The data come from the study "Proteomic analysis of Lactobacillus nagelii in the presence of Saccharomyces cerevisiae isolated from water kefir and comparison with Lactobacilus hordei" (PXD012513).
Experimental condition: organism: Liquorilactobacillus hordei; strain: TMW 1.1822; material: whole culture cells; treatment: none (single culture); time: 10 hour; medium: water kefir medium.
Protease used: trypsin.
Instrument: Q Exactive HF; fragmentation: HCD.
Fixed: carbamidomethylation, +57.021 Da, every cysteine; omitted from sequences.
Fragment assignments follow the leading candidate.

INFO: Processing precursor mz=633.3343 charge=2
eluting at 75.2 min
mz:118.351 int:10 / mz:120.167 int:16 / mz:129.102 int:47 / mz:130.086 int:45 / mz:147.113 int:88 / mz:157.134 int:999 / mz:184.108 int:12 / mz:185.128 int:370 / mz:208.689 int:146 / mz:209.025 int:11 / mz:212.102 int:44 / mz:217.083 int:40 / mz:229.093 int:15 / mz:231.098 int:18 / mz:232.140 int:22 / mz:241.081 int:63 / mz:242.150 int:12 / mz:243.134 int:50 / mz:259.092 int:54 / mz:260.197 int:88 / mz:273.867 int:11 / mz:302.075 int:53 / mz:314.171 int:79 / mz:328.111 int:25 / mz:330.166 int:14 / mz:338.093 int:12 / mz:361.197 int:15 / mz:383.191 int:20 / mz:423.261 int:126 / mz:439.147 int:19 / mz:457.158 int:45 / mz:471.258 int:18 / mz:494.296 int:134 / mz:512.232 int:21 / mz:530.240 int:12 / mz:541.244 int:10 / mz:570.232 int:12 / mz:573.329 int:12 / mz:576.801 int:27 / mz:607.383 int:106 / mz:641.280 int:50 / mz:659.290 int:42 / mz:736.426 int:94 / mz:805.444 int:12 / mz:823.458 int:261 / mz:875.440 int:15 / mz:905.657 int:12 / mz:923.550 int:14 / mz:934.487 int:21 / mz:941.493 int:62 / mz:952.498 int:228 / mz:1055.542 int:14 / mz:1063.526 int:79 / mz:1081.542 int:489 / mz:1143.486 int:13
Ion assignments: y_1 +K = 147.113 | y_2 +L = 260.197 | y_3 +Y = 423.261 | y_4 +A = 494.296 | y_5 +L = 607.383 | y_6 +E = 736.426 | y_7 +S = 823.458 | y_8 +E = 952.498 | y_9 +E = 1081.542 | b_2 +AI = 185.128 | b_3 +E = 314.171 | b_6 +ESE = 659.290 | y_1-H2O = 129.102 | y_1-NH3 = 130.086 | y_7-H2O = 805.444 | y_8-H2O = 934.487 | y_9-H2O = 1063.526 | b_5-H2O = 512.232 | b_6-H2O = 641.280 | a_2 = 157.134 | internal ES = 217.083 | internal EE-CO = 231.098 | internal EE-H2O = 241.081 | internal IE = 243.134 | internal EE = 259.092 | internal SEL = 330.166
Candidate: AIEESELAYLK (confident)
Mods: none
Elemental formula: C57H92N12O20
Calculated mass: 1264.6551 Da
Explained intensity: 84%
Bond coverage: 9 of 10
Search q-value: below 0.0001
From protein: Alpha-glycerophosphate oxidase (BSQ49_00485, A0A3Q8CJF4)
Residues: 566-576
Order taken from the database: A1-I2